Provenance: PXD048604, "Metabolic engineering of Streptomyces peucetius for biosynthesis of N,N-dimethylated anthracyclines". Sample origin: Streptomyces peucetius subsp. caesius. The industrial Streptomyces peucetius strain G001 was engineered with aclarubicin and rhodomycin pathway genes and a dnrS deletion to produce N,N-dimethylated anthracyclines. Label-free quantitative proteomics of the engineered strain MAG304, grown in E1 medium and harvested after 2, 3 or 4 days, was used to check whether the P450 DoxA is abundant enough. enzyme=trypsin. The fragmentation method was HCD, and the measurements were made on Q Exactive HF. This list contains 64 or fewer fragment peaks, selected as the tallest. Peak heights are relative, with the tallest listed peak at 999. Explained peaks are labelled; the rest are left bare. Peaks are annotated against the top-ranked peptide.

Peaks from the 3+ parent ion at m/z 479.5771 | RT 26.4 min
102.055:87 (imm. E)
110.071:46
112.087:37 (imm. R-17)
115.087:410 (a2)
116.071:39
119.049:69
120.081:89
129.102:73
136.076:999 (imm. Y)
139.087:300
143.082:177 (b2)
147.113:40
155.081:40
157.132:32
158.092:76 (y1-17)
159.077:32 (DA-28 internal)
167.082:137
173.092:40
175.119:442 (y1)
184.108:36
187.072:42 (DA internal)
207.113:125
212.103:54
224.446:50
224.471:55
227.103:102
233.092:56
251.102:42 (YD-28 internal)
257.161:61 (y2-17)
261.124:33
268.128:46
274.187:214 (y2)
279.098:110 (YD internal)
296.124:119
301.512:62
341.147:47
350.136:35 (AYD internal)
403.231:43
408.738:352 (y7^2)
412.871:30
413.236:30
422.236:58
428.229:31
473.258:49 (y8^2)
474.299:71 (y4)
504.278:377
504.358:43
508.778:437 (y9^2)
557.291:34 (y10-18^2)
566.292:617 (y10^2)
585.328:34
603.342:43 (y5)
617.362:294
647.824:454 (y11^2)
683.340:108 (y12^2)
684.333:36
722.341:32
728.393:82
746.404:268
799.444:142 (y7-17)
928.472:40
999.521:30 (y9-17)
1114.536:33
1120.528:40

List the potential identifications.
* AAYDAEGRESIVR: high

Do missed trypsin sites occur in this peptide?
The count is 1, after R8.

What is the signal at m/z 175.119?
Peak at m/z 175.119, assigned y1: the last residue (R), charge 1+.